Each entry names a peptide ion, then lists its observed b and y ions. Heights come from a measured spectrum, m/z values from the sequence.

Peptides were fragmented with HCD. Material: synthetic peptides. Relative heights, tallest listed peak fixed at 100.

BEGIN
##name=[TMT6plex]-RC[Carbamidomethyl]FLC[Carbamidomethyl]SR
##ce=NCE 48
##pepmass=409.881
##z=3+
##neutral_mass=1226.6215
|n|m/z|abundance %|Ion|
|---:|---:|---:|---:|
|1|175.119|100|y1|
|2|193.639|19|b1^2+|
|3|262.151|24|y2|
|4|268.136|2|y4^2+|
|5|273.655|18|b2^2+|
|6|347.189|10|b3^2+|
|7|386.271|19|b1|
|8|403.731|3|b4^2+|
|9|422.182|45|y3|
|10|535.266|18|y4|
|11|546.302|3|b2|
|12|682.334|6|y5|
|13|842.365|3|y6|
END

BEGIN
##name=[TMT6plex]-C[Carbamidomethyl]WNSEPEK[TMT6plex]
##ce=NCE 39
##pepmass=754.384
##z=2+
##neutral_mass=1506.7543
|n|m/z|abundance %|Ion|
|---:|---:|---:|---:|
|1|376.276|39|y1|
|2|390.201|53|b1|
|3|505.318|4|y2|
|4|576.280|13|b2|
|5|602.371|100|y3|
|6|690.323|21|b3|
|7|731.414|8|y4|
|8|777.355|18|b4|
|9|818.446|13|y5|
|10|906.398|40|b5|
|11|932.489|10|y6|
|12|1003.451|2|b6|
|13|1118.568|8|y7|
|14|1132.493|5|b7|
END

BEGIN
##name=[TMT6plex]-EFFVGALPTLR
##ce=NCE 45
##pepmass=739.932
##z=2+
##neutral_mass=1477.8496
|n|m/z|abundance %|Ion|
|---:|---:|---:|---:|
|1|175.119|73|y1|
|2|288.203|14|y2|
|3|359.213|100|b1|
|4|486.303|33|y4|
|5|506.281|69|b2|
|6|599.388|10|y5|
|7|653.350|70|b3|
|8|727.446|13|y7|
|9|752.418|23|b4|
|10|809.440|80|b5|
|11|826.515|13|y8|
|12|880.477|42|b6|
|13|973.583|10|y9|
|14|993.561|9|b7|
|15|1120.651|13|y10|
END